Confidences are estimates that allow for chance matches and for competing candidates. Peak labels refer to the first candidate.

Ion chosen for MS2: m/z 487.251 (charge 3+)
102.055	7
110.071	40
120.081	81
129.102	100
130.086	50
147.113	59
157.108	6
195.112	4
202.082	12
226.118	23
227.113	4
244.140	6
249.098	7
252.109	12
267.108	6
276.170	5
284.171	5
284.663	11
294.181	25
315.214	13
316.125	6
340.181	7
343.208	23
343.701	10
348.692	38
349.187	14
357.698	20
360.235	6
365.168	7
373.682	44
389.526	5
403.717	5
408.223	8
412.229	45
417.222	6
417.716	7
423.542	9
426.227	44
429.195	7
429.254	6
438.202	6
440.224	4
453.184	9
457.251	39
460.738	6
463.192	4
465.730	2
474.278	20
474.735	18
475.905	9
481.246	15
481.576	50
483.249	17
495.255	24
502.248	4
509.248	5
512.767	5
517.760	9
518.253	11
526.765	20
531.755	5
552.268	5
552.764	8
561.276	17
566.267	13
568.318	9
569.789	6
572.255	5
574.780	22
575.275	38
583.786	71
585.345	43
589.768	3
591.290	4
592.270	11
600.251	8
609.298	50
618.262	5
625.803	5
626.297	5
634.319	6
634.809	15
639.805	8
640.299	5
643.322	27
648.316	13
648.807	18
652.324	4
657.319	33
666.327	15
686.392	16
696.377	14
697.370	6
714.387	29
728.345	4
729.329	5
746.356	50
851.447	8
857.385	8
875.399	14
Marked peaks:
ion	m/z
y1-H2O	129.10
immonium F	120.08
b10++	583.79
y1	147.11
y6	746.36
prec-NH3+++	481.58
y1-NH3	130.09
y5	609.30
b7++	426.23
y6++	373.68
b5	585.35
immonium H	110.07
b4	457.25
b6-H2O++	348.69
b10-NH3++	575.28
b11++	657.32
b6	714.39
y11-H2O++	643.32
y2	294.18
y4	495.26
b3	343.21
b10-H2O++	574.78
b9++	526.77
b6++	357.70
b11-NH3++	648.81
b8-NH3++	474.74
b8++	483.25
a6	686.39
prec-H2O+++	481.25
b6-H2O	696.38
y7	875.40
b6-NH3++	349.19
a3	315.21
b11-H2O++	648.32
internal NS	202.08
internal HN	252.11
b9-NH3++	518.25
b5-NH3++	284.66
y5-NH3	592.27
internal HNSN	453.18
b9-H2O++	517.76
b5-NH3	568.32
b7	851.45
y3	408.22
y7-H2O	857.39
internal EH-H2O	249.10
y7-H2O++	429.20
b7-NH3++	417.72
immonium E	102.06
y6-NH3++	365.17
b7-H2O++	417.22
a4	429.25
internal EH	267.11
internal NSN	316.13
b2	244.14
y7++	438.20
y2-H2O	276.17
b5-H2O++	284.17
internal NKEH	509.25
y6-NH3	729.33
internal NSNF	463.19
y8++	502.25
b4-NH3	440.22
y11++	652.32
y6-H2O	728.35
y5-H2O	591.29
b2-NH3	227.11
Peptide call: RSVNKEHNSNFK (0.99)
Molecular formula: C61H98N22O20; Calculated mass: 1458.7328 Da; Bonds covered: 11 of 11; Protein: Beta-sarcoglycan (SGCB, Q16585); Residues: 30-41

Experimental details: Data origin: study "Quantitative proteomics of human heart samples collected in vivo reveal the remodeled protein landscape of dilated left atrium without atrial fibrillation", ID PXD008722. Sample species: Homo sapiens. Sample conditions: material: right atrium biopsy; clinical group: mitral valve regurgitation; fraction: 1. Proteins were proteolysed with trypsin. MS instrument: Q Exactive | fragmentation: HCD.